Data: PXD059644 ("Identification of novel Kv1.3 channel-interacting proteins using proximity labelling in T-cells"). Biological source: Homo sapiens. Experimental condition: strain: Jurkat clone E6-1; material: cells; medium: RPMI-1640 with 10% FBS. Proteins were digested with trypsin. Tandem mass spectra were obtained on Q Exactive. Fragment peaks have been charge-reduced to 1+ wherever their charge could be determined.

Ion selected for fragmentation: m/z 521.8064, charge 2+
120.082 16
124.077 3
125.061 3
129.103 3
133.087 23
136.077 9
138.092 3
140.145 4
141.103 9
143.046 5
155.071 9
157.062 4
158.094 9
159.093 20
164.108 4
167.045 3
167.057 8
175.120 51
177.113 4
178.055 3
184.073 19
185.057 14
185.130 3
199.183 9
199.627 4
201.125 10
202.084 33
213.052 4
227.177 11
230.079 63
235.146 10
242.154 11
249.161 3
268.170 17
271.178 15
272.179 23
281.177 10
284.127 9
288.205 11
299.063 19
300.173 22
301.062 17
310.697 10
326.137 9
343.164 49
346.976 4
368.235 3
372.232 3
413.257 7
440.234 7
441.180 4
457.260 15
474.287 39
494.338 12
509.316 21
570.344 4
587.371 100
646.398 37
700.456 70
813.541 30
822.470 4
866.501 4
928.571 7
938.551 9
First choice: NDLIIWIR
Estimated probability: 0.99
Modified residues: none
Matched intensity: 61%
Bonds covered: 7 of 7
Protein: DNA excision repair protein ERCC-6-like (ERCC6L, Q2NKX8)
Residues: 365-372
Taxon: Homo sapiens
Order not shown by the fragments: none
Fragment assignments: 175.120 y1, 288.205 y2, 474.287 y3, 587.371 y4, 700.456 y5, 813.541 y6, 928.571 y7, 230.079 b2, 343.164 b3, 158.094 y1-NH3, 271.178 y2-NH3, 457.260 y3-NH3, 570.344 y4-NH3, 213.052 b2-NH3, 326.137 b3-NH3, 202.084 a2, 199.183 internal LI-CO, 227.177 internal LI, 272.179 internal IW-CO, 300.173 internal IW, 413.257 internal IIW, 159.093 W immonium